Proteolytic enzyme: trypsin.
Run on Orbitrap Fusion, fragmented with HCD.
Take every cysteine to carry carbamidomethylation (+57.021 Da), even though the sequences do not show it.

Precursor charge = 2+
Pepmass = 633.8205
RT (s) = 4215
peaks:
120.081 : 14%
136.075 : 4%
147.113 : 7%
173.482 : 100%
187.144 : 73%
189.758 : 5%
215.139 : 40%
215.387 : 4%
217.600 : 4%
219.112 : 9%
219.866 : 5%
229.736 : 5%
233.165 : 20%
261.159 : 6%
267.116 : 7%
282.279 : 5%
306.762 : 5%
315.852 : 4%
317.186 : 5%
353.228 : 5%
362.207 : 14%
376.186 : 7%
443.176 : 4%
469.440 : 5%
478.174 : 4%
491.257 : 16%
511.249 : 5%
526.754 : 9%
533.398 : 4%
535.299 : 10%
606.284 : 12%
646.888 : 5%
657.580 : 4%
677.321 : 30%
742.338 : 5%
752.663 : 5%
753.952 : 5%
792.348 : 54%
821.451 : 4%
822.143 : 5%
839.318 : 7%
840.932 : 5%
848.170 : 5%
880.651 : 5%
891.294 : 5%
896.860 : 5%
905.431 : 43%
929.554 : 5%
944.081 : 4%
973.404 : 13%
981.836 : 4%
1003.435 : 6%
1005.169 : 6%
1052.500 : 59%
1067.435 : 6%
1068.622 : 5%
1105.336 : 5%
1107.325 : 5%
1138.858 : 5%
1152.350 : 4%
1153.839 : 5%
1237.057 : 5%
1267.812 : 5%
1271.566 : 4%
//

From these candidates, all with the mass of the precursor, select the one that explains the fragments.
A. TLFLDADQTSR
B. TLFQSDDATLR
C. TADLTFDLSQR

It's A: TLFLDADQTSR. The number of matched b and y ions is 9 for A, 5 for B and 0 for C.

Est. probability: 99%
Peaks accounted for:
| m/z | ion |
|---|---|
| 120.08 | Imm-F |
| 187.14 | a2 |
| 215.14 | b2 |
| 233.17 | int LF-CO |
| 261.16 | int LF |
| 362.21 | b3 |
| 376.19 | int FLD |
| 491.26 | y4 |
| 526.75 | y9^2 |
| 606.28 | y5 |
| 677.32 | y6 |
| 792.35 | y7 |
| 905.43 | y8 |
| 1052.50 | y9 |